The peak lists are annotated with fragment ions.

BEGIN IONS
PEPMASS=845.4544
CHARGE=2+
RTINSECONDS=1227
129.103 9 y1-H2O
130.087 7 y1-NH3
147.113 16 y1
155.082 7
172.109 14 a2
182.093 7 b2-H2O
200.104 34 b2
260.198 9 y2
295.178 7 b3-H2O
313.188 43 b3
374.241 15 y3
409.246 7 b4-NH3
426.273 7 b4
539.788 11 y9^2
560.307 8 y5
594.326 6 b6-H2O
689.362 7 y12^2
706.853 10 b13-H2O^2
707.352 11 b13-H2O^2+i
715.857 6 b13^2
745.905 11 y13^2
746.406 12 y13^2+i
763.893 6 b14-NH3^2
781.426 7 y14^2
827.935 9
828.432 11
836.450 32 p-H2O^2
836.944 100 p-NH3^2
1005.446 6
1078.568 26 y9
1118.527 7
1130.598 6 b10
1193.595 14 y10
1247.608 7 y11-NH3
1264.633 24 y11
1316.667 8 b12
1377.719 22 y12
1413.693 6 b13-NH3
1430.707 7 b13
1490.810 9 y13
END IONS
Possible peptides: {"QAILADYRAQGENIK": "confident"}
Modifications: none
Calculated mass: 1688.8846 Da
Intensity explained: 93%
Cleavages seen: 10 of 14
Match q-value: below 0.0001
Source protein: ATP synthase subunit b (atpF, Q72E00)
Observed mass: 1688.894 Da
Residues whose order the peaks leave open: Y7-Q10, G11-E12

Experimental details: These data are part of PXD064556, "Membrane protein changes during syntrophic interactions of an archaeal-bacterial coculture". The study's record names Nitratidesulfovibrio vulgaris str. Hildenborough and Methanococcus maripaludis S2. The sample: material: whole cells; medium: CCMA medium, anaerobic, 37 °C; time: stationary phase. The digesting enzyme was trypsin. Fragmentation: HCD; instrument: Orbitrap Exploris 480.